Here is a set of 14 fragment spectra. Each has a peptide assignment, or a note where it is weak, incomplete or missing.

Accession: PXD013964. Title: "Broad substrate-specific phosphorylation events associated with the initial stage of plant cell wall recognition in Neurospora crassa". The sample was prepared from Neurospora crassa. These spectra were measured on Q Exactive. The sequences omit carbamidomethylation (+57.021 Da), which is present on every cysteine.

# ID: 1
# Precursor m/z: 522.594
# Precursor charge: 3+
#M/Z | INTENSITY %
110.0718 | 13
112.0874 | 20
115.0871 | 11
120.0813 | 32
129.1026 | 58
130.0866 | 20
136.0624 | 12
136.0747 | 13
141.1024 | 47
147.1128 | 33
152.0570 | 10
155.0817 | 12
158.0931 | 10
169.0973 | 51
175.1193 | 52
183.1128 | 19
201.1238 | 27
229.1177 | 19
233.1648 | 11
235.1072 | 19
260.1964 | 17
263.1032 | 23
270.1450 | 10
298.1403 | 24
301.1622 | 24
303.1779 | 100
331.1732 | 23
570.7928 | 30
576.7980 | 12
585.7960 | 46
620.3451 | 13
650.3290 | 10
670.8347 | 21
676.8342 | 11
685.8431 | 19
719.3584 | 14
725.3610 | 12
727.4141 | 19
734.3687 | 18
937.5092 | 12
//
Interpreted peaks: 175.1193 y1; 303.1779 y2; 727.4141 y6; 229.1177 b2; 158.0931 y1-NH3; 620.3451 y11-H3PO4^2+; 298.1403 b3-H2O; 937.5092 b9-H3PO4; 201.1238 a2; 112.0874 immonium R-NH3
Top candidate: LDSVTRS[+79.9663]PVLDQR [0.45] or LDS[+79.9663]VTRSPVLDQR [0.40] or another sequence or form [0.15]

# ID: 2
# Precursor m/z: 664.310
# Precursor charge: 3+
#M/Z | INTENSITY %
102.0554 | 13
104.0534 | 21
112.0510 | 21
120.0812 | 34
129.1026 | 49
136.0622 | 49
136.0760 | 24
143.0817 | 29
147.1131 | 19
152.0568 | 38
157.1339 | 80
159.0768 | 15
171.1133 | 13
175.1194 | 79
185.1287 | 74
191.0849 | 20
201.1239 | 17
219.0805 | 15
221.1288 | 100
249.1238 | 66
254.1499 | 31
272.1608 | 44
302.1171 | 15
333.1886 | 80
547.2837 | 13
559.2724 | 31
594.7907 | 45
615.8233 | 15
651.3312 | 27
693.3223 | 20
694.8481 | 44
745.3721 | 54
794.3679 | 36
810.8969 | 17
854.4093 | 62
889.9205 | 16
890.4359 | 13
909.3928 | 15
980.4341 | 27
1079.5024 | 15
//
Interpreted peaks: nothing assigned
Top candidate: no peptide assigned

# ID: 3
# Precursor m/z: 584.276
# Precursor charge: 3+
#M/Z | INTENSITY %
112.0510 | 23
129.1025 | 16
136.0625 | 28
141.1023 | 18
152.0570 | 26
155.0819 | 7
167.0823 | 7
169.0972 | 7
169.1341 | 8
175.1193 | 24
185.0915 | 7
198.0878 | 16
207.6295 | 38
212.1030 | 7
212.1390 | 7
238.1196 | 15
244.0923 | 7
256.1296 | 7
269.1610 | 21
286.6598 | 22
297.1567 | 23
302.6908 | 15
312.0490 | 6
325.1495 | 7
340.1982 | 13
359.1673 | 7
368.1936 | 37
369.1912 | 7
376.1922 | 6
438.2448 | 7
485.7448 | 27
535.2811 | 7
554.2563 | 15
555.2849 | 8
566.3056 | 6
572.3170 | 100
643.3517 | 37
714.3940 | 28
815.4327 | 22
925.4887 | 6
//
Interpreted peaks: 175.1193 y1; 376.1922 y3; 572.3170 y5; 286.6598 y5^2+; 643.3517 y6; 714.3940 y7; 815.4327 y8; 359.1673 y3-NH3; 555.2849 y5-NH3; 925.4887 y10-H2O; 198.0878 b3-H3PO4; 297.1567 b4-H3PO4; 368.1936 b5-H3PO4; 141.1023 int AP-CO; 167.0823 int PS-H2O; 169.0972 int AP; 185.0915 int PS; 238.1196 int APS-H2O; 256.1296 int APS; 369.1912 b5-H3PO4 iso1
Top candidate: AGS[+79.9663]VAPSASGATAAPVNSR [0.65] or AGSVAPSAS[+79.9663]GATAAPVNSR [0.20] or AGSVAPS[+79.9663]ASGATAAPVNSR [0.10]

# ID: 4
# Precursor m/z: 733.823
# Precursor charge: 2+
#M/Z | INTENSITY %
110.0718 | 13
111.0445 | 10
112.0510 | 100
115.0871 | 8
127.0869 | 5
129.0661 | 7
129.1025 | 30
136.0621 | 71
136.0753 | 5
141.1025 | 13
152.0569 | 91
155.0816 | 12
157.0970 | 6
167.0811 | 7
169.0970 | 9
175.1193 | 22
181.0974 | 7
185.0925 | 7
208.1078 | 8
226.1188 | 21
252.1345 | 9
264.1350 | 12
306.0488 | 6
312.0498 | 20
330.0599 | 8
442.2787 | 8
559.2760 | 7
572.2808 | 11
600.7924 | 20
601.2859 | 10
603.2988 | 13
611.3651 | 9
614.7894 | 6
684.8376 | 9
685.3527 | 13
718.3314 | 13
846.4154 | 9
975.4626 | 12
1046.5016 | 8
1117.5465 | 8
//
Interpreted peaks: 175.1193 y1; 603.2988 y4; 718.3314 y5; 846.4154 y6; 975.4626 y7; 1046.5016 y8; 1117.5465 y9; 559.2760 y9^2+; 169.0970 b2; 600.7924 y10-H3PO4^2+; 252.1345 b3-H3PO4; 141.1025 a2; 684.8376 prec-H3PO4^2+; 601.2859 y10-H3PO4^2+ iso1
Top candidate: APT[+79.9663]AAEKDNQWR [0.99]
Mods: phosphorylation on T3; Theoretical neutral mass: 1465.6351 Da; Bonds covered: 8 of 11; Order taken from the database: A1-P2, N9-W11

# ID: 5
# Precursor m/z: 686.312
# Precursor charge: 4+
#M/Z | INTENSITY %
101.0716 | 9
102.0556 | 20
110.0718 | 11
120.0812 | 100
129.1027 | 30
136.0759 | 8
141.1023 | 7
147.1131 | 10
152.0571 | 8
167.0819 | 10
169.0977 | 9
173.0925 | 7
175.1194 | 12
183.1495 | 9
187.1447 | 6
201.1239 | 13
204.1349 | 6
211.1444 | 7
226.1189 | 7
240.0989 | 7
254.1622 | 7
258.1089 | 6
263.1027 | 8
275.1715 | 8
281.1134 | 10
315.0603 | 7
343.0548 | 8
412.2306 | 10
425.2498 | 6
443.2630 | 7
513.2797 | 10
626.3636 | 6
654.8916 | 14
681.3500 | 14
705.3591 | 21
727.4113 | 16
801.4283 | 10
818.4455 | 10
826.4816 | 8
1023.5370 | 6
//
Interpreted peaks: nothing assigned
Top candidate: no reliable match

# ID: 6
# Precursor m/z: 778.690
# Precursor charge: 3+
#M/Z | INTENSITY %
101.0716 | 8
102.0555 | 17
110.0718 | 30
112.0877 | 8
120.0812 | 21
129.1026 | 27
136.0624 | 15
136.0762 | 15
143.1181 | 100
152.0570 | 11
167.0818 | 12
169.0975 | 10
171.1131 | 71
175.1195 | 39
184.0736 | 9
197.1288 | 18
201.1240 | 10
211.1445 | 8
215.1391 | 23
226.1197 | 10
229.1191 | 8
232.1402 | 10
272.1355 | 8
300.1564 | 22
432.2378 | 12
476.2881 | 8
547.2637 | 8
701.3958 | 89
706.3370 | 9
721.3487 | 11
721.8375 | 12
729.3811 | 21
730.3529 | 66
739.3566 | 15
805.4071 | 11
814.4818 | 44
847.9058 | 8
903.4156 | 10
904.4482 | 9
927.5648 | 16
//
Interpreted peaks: nothing assigned
Top candidate: not identified

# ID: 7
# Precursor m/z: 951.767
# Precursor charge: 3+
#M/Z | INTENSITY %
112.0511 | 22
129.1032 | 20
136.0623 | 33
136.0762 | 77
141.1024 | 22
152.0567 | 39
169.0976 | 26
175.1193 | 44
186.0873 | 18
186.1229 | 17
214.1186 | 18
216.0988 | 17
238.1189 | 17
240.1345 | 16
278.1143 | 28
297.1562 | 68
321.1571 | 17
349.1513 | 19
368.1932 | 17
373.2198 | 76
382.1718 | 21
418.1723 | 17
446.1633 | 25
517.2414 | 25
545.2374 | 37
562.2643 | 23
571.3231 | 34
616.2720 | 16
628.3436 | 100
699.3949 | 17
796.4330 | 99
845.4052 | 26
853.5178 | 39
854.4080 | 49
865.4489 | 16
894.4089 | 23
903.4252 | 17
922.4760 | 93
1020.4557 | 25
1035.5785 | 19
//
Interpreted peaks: nothing assigned
Top candidate: no confident match

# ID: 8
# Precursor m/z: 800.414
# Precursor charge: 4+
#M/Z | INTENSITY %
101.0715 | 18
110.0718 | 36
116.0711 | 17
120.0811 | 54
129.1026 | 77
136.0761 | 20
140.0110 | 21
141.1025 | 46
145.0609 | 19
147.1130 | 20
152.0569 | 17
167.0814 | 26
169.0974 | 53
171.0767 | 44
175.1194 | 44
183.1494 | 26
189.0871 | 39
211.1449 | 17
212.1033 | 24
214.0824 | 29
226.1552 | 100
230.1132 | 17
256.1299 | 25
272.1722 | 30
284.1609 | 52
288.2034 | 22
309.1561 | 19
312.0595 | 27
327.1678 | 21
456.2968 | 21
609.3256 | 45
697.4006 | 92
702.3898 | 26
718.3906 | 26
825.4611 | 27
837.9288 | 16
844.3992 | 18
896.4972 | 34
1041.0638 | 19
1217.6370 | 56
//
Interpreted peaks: nothing assigned
Top candidate: no peptide assigned

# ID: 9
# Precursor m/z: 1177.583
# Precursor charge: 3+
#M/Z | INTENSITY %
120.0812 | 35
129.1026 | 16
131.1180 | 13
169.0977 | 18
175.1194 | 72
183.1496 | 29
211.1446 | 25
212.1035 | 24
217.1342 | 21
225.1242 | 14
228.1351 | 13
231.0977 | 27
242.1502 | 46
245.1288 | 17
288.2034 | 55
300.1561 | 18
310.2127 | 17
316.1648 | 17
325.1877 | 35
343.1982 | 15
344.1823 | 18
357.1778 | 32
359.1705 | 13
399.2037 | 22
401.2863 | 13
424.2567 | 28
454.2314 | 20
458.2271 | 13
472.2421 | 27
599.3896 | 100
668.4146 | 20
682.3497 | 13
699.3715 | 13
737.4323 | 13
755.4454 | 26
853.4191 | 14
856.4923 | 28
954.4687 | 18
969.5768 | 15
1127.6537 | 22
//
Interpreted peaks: nothing assigned
Top candidate: unassigned

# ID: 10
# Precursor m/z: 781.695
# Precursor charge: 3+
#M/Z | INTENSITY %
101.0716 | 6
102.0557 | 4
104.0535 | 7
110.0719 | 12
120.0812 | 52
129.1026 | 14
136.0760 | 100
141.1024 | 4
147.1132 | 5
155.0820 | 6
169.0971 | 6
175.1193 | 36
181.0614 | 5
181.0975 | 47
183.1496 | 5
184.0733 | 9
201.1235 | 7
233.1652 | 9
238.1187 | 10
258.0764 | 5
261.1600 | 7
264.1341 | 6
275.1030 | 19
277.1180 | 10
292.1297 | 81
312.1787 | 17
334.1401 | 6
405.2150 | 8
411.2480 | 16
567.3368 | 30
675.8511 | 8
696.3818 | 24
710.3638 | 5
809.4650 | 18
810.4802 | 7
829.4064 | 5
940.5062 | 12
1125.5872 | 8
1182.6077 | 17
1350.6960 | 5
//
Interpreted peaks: nothing assigned
Top candidate: no peptide assigned

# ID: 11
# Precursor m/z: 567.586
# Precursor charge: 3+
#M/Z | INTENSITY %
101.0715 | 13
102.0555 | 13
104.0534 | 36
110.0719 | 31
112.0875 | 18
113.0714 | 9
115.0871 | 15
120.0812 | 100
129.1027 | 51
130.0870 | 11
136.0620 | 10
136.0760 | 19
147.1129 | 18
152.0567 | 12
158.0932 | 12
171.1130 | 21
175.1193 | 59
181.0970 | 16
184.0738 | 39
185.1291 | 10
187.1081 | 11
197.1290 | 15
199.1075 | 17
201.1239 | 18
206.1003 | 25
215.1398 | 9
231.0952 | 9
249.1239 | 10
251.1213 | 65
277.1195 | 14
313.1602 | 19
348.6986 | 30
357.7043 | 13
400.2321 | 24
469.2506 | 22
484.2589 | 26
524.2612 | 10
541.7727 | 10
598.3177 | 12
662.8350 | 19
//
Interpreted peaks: 175.1193 y1; 400.2321 y3; 158.0932 y1-NH3; 469.2506 y4-H3PO4; 348.6986 y6-H3PO4^2+; 484.2589 y9-H3PO4^2+; 541.7727 y10-H3PO4^2+; 598.3177 y11-H3PO4^2+; 662.8350 y12-H3PO4^2+; 251.1213 a2; 249.1239 int FE-CO; 277.1195 int FE; 101.0715 immonium Q; 102.0555 immonium E; 104.0534 immonium M; 112.0875 immonium R-NH3; 120.0812 immonium F
Top candidate: MFELDVGDARS[+79.9663]PQR [0.99]
Mods: phosphorylation on S11; Theoretical neutral mass: 1699.7389 Da; Bonds covered: 2 of 13; Order taken from the database: M1-S11, P12-Q13

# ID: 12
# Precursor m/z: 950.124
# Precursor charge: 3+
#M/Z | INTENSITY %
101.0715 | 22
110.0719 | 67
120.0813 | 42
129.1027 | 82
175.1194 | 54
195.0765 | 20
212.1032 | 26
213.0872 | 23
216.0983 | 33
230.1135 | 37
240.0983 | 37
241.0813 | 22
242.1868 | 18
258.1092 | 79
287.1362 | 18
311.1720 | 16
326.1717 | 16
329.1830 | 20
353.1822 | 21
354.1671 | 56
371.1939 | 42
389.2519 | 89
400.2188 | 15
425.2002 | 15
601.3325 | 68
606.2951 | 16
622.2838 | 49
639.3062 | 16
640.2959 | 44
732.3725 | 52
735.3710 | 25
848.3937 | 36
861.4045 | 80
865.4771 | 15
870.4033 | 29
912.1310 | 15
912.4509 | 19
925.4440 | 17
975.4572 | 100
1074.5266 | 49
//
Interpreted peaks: nothing assigned
Top candidate: none found

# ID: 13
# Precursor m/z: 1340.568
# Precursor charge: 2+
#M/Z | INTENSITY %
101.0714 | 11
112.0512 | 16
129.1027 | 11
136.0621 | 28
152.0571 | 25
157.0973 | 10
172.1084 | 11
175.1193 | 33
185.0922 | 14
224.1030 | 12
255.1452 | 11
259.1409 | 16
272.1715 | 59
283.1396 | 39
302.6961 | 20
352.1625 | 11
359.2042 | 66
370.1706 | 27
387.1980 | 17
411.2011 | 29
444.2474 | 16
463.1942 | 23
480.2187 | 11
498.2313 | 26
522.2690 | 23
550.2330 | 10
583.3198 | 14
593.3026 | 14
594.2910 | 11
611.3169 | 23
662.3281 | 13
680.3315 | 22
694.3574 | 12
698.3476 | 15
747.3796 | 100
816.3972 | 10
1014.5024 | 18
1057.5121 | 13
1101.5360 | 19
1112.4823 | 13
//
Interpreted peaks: 175.1193 y1; 272.1715 y2; 359.2042 y3; 522.2690 y4; 747.3796 y6; 1112.4823 y9; 185.0922 b2; 370.1706 b4; 498.2313 b5; 611.3169 b6; 698.3476 b7; 255.1452 y2-NH3; 816.3972 y7-H3PO4; 1014.5024 y9-H3PO4; 1101.5360 y10-H3PO4; 224.1030 b3-H2O; 352.1625 b4-H2O; 480.2187 b5-H2O; 593.3026 b6-H2O; 594.2910 b6-NH3; 680.3315 b7-H2O; 157.0973 a2; 583.3198 a6; 283.1396 int PGQ; 411.2011 int PGQQ; 101.0714 immonium Q
Top candidate: SPGQQLSPTS[+79.9663]PTGYSPTS[+79.9663]PQYSPR [0.60] or SPGQQLSPT[+79.9663]SPTGYSPTS[+79.9663]PQYSPR [0.10] or SPGQQLS[+79.9663]PTSPTGYSPTS[+79.9663]PQYSPR [0.10] or SPGQQLSPTSPT[+79.9663]GYSPTS[+79.9663]PQYSPR [0.10]

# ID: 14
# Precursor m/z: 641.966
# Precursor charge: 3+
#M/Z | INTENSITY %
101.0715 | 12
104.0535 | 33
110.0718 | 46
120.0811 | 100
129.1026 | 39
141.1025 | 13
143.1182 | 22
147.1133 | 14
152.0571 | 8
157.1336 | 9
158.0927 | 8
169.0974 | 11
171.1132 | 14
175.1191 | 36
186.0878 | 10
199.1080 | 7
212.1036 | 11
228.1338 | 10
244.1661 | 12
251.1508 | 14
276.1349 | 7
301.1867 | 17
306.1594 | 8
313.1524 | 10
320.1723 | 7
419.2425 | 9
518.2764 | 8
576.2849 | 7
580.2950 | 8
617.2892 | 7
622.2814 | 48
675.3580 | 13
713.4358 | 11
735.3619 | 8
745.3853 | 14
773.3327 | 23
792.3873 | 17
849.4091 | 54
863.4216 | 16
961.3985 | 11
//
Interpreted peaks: 175.1191 y1; 306.1594 y2; 622.2814 y5; 735.3619 y6; 792.3873 y7; 849.4091 y8; 251.1508 b2; 773.3327 b8; 961.3985 b10; 158.0927 y1-NH3; 320.1723 b3-H3PO4; 419.2425 b4-H3PO4; 675.3580 b8-H3PO4; 863.4216 b10-H3PO4; 143.1182 int VA-CO; 171.1132 int VA; 186.0878 int GQ; 228.1338 int VAG; 101.0715 immonium Q; 104.0535 immonium M; 110.0718 immonium H
Top candidate: HLS[+79.9663]VAGAGMGLGGIGQMMR as its M+1 isotope [0.99]
Mods: phosphorylation on S3; Theoretical neutral mass: 1921.8726 Da; Bonds covered: 9 of 18; Order taken from the database: H1-L2, S3-G8, M9-G10, G15-M17